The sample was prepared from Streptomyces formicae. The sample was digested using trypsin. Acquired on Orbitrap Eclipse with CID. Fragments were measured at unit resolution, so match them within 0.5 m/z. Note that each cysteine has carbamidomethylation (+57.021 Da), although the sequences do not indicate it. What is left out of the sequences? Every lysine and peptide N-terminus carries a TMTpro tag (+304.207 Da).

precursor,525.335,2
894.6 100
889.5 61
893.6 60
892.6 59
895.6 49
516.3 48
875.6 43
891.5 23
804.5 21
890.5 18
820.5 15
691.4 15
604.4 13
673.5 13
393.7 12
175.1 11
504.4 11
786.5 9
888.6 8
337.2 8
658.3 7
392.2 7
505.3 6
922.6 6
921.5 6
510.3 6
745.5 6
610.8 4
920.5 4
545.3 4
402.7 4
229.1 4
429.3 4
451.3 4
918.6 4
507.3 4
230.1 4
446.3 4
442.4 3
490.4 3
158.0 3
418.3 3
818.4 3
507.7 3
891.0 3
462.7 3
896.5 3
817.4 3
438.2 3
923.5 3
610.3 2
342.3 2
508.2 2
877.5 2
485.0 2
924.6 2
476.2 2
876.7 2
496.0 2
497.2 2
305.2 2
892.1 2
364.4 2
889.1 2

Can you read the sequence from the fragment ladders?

In neutral form, the 2+ precursor at m/z 525.335 has a mass of 1048.655 Da.

y ladder from the C-terminus, baseline water + proton = 19.018:
y1 175.1: +156.1 = R
y(n) 446.3: +271.2 = a gap, perhaps D + R
y(n) 545.3: +99.0 = V
y(n) 658.3: +113.0 = L/I
End of the y ladder to MH+: 391.4 = S with the terminal +304.21

In the b series, reading runs from the N-terminus and begins at a proton (1.007):
b1 392.2: +391.2 = S with the terminal +304.21
b2 505.3: +113.1 = L/I
b3 604.4: +99.1 = V
b4 691.4: +87.0 = S
b5 804.5: +113.1 = L/I
b6 875.6: +71.1 = A
The gap from the last b ion to the whole peptide (MH+, less water) is 156.1, which corresponds to R

The assignment is SLVSLAR, and calculation gives its mass as 1048.657 Da. The steps do not tell L from I, so the letters chosen there are not shown by the ladders.

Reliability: 0.99
Labelled peaks:
y1 +R: 175.1
y4 +SLA: 446.3
y5 +V: 545.3
y6 +L: 658.3
b1 +S: 392.2
b2 +L: 505.3
b3 +V: 604.4
b4 +S: 691.4
b5 +L: 804.5
b6 +A: 875.6
y1-17: 158.0
y2-17: 229.1
y4-17: 429.3
b4-18: 673.5
b5-18: 786.5
prec-18^2: 516.3
b6 isotope: 876.7